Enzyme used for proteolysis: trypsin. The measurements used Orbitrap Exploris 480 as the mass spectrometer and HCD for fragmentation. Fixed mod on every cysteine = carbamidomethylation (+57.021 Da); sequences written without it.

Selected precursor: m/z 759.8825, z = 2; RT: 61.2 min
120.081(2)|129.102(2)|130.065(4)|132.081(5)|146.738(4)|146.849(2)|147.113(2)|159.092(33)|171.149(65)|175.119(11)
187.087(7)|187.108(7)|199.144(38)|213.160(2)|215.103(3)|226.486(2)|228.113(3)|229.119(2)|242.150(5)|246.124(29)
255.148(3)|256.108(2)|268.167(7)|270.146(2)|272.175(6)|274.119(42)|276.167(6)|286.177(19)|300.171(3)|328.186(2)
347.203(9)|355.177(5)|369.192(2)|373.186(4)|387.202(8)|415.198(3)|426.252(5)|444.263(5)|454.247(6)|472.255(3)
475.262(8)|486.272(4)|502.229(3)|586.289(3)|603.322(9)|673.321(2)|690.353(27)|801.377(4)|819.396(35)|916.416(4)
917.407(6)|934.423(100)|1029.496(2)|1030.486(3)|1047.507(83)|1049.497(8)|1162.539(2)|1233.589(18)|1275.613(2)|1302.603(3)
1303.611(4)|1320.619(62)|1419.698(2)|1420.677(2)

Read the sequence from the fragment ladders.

The precursor has m/z 759.8825 and charge 2+, which gives a neutral mass of 1517.750 Da.

y series from the C-terminal end, starting value H2O + H+ (19.018):
y1 175.119: +156.101 = R
y2 276.167: +101.048 = T
y3 347.203: +71.036 = A
y4 475.262: +128.059 = Q
y5 603.322: +128.060 = Q
y6 690.353: +87.031 = S
y7 819.396: +129.043 = E
y8 934.423: +115.027 = D
y9 1047.507: +113.084 = L/I
y10 1233.589: +186.082 = W
y11 1320.619: +87.030 = S
y12 1419.698: +99.079 = V
Remainder from the last y ion to MH+: 99.06 = V

b-ion series, N-terminus onward, starting at 1.007 (a proton):
b2 199.144: +198.137 = tentatively V + V
b3 286.177: +87.033 = S
b4 472.255: +186.078 = W

Peptide matched to the spectrum: VVSWLDESQQATR, computed mass 1517.747 Da. Caveat: nothing in these steps tells L from I.

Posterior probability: 99%
Ions assigned: 934.423 = y8, 1047.507 = y9, 171.149 = a2, 1320.619 = y11, 274.119 = internal-SW, 199.144 = b2, 819.396 = y7, 159.092 = immonium W, 246.124 = internal-SW-CO, 690.353 = y6, 286.177 = b3, 1233.589 = y10, 175.119 = y1, 603.322 = y5, 347.203 = y3, 475.262 = y4, 387.202 = internal-SWL, 187.108 = internal-VS, 268.167 = b3-H2O, 276.167 = y2, 454.247 = b4-H2O, 272.175 = internal-WL-CO, 355.177 = internal-VSW-H2O, 444.263 = a4, 486.272 = internal-VSWL, 916.416 = y8-H2O, 373.186 = internal-VSW, 1303.611 = y11-H2O isotope, 472.255 = b4, 415.198 = internal-WLD, 502.229 = internal-SWLD, 1030.486 = y9-NH3, 1302.603 = y11-H2O, 300.171 = internal-WL, 586.289 = y5-NH3, 1419.698 = y12, 1029.496 = y9-H2O, 256.108 = internal-SW-H2O, 673.321 = y6-NH3, 229.119 = internal-LD, 369.192 = internal-SWL-H2O